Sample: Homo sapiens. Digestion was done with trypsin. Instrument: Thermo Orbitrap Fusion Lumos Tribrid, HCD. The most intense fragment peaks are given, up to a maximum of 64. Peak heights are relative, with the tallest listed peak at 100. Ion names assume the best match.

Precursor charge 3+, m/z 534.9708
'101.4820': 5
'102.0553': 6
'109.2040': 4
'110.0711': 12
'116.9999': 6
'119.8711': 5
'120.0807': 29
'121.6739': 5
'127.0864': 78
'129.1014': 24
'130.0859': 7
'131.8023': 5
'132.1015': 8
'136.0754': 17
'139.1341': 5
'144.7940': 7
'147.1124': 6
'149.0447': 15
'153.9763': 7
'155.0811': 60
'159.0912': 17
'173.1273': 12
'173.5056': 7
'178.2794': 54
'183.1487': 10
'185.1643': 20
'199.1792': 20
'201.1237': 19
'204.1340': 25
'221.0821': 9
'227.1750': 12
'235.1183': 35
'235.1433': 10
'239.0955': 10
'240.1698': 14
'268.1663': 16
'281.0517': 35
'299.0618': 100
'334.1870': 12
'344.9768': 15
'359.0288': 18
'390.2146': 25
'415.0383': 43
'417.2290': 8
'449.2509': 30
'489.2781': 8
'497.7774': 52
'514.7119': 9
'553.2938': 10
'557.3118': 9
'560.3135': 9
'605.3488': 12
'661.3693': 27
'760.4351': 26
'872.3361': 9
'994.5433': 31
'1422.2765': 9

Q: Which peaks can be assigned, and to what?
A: 127.0864: a2, 155.0811: b2, 497.7774: y9^2, 235.1183: internal PH, 994.5433: y9, 449.2509: y8^2, 661.3693: y6, 760.4351: y7, 390.2146: y3, 204.1340: y2, 129.1014: y1-H2O, 199.1792: internal II-CO, 201.1237: internal VT, 159.0912: imm(W), 268.1663: b3, 240.1698: a3, 110.0711: imm(H), 227.1750: internal II, 173.1273: internal VT-CO, 334.1870: internal PHV, 553.2938: y10-H2O^2, 560.3135: y5, 489.2781: y4, 130.0859: y1-NH3, 102.0553: imm(E), 147.1124: y1

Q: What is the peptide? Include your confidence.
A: GPIIVEPHVTAVWGK (confidence 0.99)